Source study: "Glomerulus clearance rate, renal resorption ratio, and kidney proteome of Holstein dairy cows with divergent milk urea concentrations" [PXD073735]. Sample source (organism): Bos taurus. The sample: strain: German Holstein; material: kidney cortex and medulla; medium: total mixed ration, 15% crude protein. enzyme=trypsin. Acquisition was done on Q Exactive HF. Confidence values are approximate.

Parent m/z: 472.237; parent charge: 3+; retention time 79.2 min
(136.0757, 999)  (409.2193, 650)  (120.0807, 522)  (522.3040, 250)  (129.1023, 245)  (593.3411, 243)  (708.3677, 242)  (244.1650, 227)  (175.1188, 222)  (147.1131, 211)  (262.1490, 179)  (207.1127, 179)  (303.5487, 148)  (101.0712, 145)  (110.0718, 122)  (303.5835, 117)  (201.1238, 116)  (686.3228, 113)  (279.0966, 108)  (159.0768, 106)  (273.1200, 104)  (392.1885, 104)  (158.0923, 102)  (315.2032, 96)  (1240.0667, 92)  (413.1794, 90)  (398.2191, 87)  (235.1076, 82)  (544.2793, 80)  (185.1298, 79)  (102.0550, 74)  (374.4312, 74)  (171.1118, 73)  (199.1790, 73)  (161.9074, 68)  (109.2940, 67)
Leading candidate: SGQSALYDALFSR
Confidence in the match: secure
Lower-ranked matches: none in contention
Mods: none; Intensity explained: 68%; Bonds covered: 7 of 12; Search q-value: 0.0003; Source protein: E3 SUMO-protein ligase RanBP2 (RANBP2, A0A3Q1LLS4); Protein's organism: Bos taurus; Neutral mass: 1413.689 Da; Residues the ladder does not order: S1-Q3, S4-Y7
Peak assignments:
| m/z | ion |
|---|---|
| 101.0712 | Imm-Q |
| 120.0807 | Imm-F |
| 136.0757 | Imm-Y |
| 158.0923 | y1-NH3 |
| 159.0768 | SA internal |
| 175.1188 | y1 |
| 185.1298 | AL internal |
| 207.1127 | FS-CO internal |
| 235.1076 | FS internal |
| 262.1490 | y2 |
| 273.1200 | b3 |
| 279.0966 | YD internal |
| 392.1885 | y3-NH3 |
| 409.2193 | y3 |
| 413.1794 | b5-H2O |
| 522.3040 | y4 |
| 593.3411 | y5 |
| 708.3677 | y6 |